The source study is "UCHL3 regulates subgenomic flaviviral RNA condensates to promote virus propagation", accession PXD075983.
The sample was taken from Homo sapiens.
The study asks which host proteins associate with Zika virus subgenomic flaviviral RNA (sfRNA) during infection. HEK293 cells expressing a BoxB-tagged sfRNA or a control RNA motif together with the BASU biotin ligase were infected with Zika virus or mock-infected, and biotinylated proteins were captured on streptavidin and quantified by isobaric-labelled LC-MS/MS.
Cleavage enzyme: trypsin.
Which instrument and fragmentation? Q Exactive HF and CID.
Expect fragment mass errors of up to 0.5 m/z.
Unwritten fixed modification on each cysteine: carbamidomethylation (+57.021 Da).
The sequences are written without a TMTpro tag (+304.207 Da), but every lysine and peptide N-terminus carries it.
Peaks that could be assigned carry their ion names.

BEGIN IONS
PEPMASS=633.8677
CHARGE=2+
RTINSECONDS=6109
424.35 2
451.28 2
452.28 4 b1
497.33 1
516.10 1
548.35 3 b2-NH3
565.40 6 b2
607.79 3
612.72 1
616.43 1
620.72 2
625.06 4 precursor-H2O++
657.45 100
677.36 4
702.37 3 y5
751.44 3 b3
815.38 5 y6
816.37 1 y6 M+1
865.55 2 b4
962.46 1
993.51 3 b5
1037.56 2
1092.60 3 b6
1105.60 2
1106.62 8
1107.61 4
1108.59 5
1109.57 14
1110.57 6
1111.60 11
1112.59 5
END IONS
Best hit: FLWNQVR
P(correct): 0.90
Calculated monoisotopic mass: 1265.7205 Da; Precursor mass error: +0.2 ppm; Matched intensity: 17%; Backbone bonds with an ion: 6 of 6; Protein match: Centrosomal protein of 97 kDa (CEP97, Q8IW35); Organism: Homo sapiens; Stretches of unproven order: none